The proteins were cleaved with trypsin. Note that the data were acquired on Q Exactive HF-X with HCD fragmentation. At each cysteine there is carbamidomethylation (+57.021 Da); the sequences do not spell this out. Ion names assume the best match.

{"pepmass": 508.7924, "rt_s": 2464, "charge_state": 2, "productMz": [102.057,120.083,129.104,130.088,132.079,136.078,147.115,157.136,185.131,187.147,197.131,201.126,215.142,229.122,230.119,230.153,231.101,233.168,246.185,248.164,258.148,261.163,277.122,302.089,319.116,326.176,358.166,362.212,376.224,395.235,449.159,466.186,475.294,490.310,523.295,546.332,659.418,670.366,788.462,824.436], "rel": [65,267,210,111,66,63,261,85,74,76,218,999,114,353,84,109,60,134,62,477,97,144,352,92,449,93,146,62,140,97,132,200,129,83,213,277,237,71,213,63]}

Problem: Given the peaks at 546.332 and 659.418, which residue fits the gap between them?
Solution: Taking the difference yields 113.086, in agreement with leucine or isoleucine (L/I), residue mass 113.084.

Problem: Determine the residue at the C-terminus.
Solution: K, lysine.

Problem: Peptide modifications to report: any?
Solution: None.

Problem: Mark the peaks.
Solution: 147.115 [y1], 246.185 [y2], 475.294 [y4], 546.332 [y5], 659.418 [y6], 788.462 [y7], 229.122 [b2], 358.166 [b3], 129.104 [y1-H2O], 130.088 [y1-NH3], 201.126 [a2], 102.057 [imm(E)]

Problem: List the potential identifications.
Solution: DLEIATQVK
Confidence: firm
Alternative assignments: none

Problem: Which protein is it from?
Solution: DUF871 domain-containing protein (CKN69_07580, A0A7Z8G538, Carnobacterium divergens), residues 203 to 211; it is shared, with other genes numbering 2.

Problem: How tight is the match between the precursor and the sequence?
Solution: Theoretical m/z = 508.7848, thus error = +15.0 ppm.

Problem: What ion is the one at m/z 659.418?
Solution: You are looking at y6 at m/z 659.418, which corresponds to the last 6 residues (IATQVK), charge 1+.